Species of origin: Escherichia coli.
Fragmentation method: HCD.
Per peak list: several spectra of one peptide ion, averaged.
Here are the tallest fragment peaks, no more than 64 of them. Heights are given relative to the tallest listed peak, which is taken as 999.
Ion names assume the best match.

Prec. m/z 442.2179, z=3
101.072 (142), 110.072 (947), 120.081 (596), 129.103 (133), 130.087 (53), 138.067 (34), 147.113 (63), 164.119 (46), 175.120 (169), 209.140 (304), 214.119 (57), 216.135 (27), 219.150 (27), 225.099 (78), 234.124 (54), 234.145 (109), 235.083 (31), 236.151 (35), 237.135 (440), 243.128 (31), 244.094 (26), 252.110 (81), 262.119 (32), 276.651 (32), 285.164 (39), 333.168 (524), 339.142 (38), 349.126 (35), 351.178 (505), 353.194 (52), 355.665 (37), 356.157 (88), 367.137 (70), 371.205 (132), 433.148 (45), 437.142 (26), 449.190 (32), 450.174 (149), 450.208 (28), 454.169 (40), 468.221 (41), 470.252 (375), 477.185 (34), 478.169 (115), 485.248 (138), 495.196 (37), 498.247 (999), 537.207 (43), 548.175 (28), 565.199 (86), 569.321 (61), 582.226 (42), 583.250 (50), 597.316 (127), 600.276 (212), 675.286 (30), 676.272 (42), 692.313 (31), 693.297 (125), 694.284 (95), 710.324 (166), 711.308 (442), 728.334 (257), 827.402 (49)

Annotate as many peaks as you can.
- Imm-Q, 101.07
- Imm-H, 110.07
- Imm-F, 120.08
- y1-H2O, 129.10
- y1-NH3, 130.09
- y1, 147.11
- a2, 209.14
- int. VN, 214.12
- y2-H2O, 216.14
- int. HS, 225.10
- y4-H2O 2+, 234.12
- y2, 234.15
- b2, 237.14
- y4 2+, 243.13
- int. QD, 244.09
- int. NH, 252.11
- int. NF, 262.12
- b3-H2O, 333.17
- int. NHS, 339.14
- b3, 351.18
- y3-H2O, 353.19
- y6-H2O 2+, 355.67
- y6-NH3 2+, 356.16
- int. DNH, 367.14
- y3, 371.21
- int. DNHS, 454.17
- y4-NH3, 468.22
- a4, 470.25
- y4, 485.25
- int. QDNH, 495.20
- b4, 498.25
- a5, 569.32
- y5-NH3, 583.25
- b5, 597.32
- y5, 600.28
- y6-H2O, 710.32
- y6-NH3, 711.31
- y6, 728.33
- y7, 827.40

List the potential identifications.
HVNFVQDNHSK (0.99)

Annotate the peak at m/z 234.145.
The peak at m/z 234.145 is y2: the last 2 residues (SK), charge 1+.